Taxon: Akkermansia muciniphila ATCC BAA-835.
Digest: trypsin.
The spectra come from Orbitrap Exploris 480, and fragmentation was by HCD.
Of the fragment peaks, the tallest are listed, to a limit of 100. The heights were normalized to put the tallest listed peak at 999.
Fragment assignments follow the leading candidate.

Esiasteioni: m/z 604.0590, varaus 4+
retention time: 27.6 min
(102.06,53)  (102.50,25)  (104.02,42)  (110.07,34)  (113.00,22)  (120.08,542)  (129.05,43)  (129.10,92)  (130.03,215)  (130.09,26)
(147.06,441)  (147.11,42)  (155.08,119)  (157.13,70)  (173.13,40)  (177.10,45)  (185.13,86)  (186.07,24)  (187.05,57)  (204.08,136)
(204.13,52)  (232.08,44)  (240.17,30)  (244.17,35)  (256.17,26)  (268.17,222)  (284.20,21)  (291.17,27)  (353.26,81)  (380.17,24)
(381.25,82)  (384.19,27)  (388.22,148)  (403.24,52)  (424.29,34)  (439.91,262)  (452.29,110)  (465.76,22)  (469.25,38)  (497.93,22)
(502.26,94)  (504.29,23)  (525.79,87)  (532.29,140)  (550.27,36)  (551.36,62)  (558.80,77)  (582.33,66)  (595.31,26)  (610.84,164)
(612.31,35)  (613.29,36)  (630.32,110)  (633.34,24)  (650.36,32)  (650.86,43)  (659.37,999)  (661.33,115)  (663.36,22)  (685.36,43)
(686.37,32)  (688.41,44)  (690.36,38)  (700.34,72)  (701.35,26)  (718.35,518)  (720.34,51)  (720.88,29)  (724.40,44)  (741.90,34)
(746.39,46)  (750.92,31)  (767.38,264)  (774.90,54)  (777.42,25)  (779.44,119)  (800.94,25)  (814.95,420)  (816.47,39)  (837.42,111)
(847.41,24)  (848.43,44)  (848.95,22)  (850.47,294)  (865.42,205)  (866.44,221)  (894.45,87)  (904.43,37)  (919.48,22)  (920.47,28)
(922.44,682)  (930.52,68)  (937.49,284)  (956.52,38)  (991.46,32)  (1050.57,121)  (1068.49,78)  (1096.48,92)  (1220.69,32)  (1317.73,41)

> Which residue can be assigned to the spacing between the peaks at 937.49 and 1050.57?
Subtraction gives 113.08, which matches the residue mass of leucine or isoleucine (L/I) (113.08).

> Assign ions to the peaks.
ion	m/z
y1	147.11
y2	204.13
y3	291.17
y4	388.22
y5	502.26
y6	630.32
y7	767.38
y7++	384.19
y8	866.44
y9	937.49
y9++	469.25
y10	1050.57
y10++	525.79
y11++	582.33
y12++	610.84
y13	1317.73
y13++	659.37
y13+++	439.91
y14++	746.39
y14+++	497.93
y15++	774.90
y16++	848.43
b2	256.17
b3	403.24
b4	532.29
b5	661.33
b6	718.35
b7	865.42
b8	922.44
b9	1096.48
y1-H2O	129.10
y1-NH3	130.09
y6-H2O	612.31
y6-NH3	613.29
y9-H2O	919.48
y9-NH3	920.47
y13-H2O++	650.36
y13-NH3++	650.86
b2-NH3++	120.08
b6-H2O	700.34
b7-H2O	847.41
b8-H2O	904.43
a5	633.34
a6	690.36
a7	837.42
a8	894.45
a9	1068.49
int PG	155.08
int IA-CO	157.13
int IA	185.13
int GC[Propionamide]-CO	204.08
int GC[Propionamide]	232.08
int PGL	268.17
int GLI	284.20
int HQN	380.17
int PGLI	381.25
int PGLIA	452.29
int PGLIAV	551.36
imm(E)	102.06
imm(H)	110.07

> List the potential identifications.
RVFEEGFGC[Propionamide]PGLIAVHQNPSGK (probable)

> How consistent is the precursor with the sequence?
Taking 604.0575 as the calculated m/z, the error equals +2.5 ppm.

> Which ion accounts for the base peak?
That's y13++ at m/z 659.37, in other words the last 13 residues (PGLIAVHQNPSGK), charge 2+.